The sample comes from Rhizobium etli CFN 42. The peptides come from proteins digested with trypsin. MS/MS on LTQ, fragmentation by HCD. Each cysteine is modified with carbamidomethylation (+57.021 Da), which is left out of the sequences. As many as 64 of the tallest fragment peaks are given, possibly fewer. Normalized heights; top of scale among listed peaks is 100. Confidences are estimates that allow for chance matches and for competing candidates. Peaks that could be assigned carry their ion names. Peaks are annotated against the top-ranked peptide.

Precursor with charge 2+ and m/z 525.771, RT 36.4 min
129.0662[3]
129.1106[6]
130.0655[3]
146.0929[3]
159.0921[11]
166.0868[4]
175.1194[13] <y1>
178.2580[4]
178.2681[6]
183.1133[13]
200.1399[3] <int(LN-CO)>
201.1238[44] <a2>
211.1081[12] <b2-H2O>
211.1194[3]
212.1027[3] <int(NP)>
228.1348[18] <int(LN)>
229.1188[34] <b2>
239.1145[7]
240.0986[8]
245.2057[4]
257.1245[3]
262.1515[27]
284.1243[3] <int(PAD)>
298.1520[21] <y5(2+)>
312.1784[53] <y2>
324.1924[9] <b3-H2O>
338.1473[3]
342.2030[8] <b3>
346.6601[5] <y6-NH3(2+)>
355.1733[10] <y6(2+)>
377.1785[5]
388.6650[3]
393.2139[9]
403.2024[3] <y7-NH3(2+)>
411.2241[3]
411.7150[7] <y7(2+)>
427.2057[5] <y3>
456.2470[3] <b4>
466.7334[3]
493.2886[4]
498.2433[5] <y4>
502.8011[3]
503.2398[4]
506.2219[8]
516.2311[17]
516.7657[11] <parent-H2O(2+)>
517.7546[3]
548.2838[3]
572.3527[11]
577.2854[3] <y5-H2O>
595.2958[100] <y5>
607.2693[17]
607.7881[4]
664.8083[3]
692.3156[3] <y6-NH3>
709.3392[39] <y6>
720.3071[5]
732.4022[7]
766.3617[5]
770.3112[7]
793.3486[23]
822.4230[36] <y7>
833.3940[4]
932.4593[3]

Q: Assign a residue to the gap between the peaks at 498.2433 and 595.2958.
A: The observed gap, 97.0525, agrees with the residue mass of proline (P), 97.0528.

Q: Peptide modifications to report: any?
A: No reportable modification.

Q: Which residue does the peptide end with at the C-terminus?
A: R = arginine.

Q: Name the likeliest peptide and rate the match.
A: EVLNPADHR - confident, 99%